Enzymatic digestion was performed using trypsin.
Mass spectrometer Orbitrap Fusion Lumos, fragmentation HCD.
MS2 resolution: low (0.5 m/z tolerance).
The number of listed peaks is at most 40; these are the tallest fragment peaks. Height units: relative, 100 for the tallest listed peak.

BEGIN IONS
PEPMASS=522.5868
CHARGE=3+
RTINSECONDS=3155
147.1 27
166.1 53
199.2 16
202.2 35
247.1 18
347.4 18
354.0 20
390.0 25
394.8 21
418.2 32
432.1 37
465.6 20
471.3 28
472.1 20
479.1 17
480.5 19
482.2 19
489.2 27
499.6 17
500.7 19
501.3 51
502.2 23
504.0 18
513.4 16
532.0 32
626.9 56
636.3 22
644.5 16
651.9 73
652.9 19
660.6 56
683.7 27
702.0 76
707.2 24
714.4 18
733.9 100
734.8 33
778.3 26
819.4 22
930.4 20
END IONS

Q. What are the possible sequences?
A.
#1 VM(+15.99)QEHFAAM(+15.99)AASLK	almost certain

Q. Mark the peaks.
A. 147.1 [y1], 418.2 [y4], 489.2 [y5], 636.3 [y6], 707.2 [y7], 354.0 [y7^2+], 778.3 [y8], 390.0 [y8^2+], 532.0 [y10^2+], 660.6 [y12^2+], 733.9 [y13^2+], 247.1 [b2], 504.0 [b4], 394.8 [b6^2+], 930.4 [b8], 465.6 [b8^2+]